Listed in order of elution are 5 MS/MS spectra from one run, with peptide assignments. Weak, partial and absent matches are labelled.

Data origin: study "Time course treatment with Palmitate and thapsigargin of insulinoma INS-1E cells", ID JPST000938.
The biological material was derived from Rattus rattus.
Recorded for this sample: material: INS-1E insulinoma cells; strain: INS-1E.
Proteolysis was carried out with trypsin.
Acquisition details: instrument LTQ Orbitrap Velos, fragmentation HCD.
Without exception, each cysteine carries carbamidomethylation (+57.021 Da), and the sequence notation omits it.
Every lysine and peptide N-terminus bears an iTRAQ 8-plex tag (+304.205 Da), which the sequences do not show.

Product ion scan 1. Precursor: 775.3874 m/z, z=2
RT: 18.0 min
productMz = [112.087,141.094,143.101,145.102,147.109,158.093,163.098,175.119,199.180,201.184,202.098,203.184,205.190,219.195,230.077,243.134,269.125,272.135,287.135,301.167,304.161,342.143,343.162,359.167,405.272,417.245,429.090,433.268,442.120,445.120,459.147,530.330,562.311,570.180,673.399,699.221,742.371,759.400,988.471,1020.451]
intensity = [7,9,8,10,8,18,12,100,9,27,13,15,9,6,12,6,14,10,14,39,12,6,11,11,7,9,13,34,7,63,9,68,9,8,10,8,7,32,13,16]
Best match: QEGGDNDLIER [99%]
Share of listed intensity explained: 54% | Bonds covered: 7 of 10 | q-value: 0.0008 | Residues whose order the peaks leave open: G3-D5, N6-D7
Fragment ions:
ion	m/z
R-NH3 immonium	112.087
y1-NH3	158.093
y1	175.119
internal DN	230.077
internal IE	243.134
y2-NH3	287.135
y2	304.161
internal NDL	343.162
a1	405.272
y3	417.245
b1	433.268
y4	530.330
b2	562.311
y6-NH3	742.371
y6	759.400
y9	988.471
b7	1020.451

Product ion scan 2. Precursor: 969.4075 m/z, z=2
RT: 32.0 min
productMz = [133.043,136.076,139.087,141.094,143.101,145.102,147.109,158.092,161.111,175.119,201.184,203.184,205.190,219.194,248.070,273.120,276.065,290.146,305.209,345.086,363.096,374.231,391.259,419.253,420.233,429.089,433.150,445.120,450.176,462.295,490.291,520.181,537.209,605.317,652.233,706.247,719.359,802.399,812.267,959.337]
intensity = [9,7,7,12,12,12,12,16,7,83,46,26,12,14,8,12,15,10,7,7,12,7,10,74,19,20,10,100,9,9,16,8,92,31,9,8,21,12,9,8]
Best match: NADNM(ox)LFCDSCDR [99%]
Share of listed intensity explained: 61% | Bonds covered: 11 of 12 | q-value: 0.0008 | Residues whose order the peaks leave open: M5-L6
Fragment ions:
ion	m/z
C(cam) immonium	133.043
y1-NH3	158.092
y1	175.119
internal SC	248.070
y2-NH3	273.120
internal CD	276.065
y2	290.146
whole tag	305.209
internal CDS-H2O	345.086
internal CDS	363.096
a1	391.259
b1	419.253
y3-NH3	433.150
y3	450.176
a2	462.295
b2	490.291
y4-NH3	520.181
y4	537.209
b3	605.317
y5	652.233
b4	719.359
b5-CH4SO	802.399
y6	812.267
y7	959.337

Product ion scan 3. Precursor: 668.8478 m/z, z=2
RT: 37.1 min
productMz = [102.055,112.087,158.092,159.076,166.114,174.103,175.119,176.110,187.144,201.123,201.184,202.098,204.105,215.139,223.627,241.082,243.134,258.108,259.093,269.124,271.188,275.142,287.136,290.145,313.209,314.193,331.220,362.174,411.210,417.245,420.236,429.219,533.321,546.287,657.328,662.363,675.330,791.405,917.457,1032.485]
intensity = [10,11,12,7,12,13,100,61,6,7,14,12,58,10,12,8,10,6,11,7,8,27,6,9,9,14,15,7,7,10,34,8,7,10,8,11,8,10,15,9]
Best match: DLEEELER [95%]
Share of listed intensity explained: 39% | Bonds covered: 6 of 7 | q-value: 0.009 | Residues whose order the peaks leave open: L6-E7
Fragment ions:
ion	m/z
E immonium	102.055
R-NH3 immonium	112.087
y1-NH3	158.092
y1	175.119
y2-NH3	287.136
y3	417.245
b1	420.236
b2	533.321
y4	546.287
b3	662.363
y5	675.330
b4	791.405
y7	917.457

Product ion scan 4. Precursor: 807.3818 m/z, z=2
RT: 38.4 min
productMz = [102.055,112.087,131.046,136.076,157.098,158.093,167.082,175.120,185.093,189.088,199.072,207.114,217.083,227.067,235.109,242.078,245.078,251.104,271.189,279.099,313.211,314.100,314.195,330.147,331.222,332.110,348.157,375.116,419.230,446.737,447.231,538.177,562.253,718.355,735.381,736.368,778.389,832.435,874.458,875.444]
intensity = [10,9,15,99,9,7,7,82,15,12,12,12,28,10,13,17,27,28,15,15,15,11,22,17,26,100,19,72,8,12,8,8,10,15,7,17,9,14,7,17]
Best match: unidentified

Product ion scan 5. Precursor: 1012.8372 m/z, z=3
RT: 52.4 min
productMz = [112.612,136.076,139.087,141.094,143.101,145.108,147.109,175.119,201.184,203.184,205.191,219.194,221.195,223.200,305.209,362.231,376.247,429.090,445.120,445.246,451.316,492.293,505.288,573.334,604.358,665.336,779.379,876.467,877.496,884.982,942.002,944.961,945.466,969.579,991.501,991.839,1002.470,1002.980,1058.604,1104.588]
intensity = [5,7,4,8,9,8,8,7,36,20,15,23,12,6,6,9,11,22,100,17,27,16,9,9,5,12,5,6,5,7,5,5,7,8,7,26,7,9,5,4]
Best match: GSTDNLM(ox)DDIERAVDDGVNTFK [90%]
Share of listed intensity explained: 13% | Bonds covered: 5 of 21 | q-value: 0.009 | Residues whose order the peaks leave open: S2-D4, L6-D8, D9-F21
Fragment ions:
ion	m/z
whole tag	305.209
b1	362.231
y1	451.316
b4	665.336
b5	779.379
y14++	942.002
p-CH4SO+++	991.501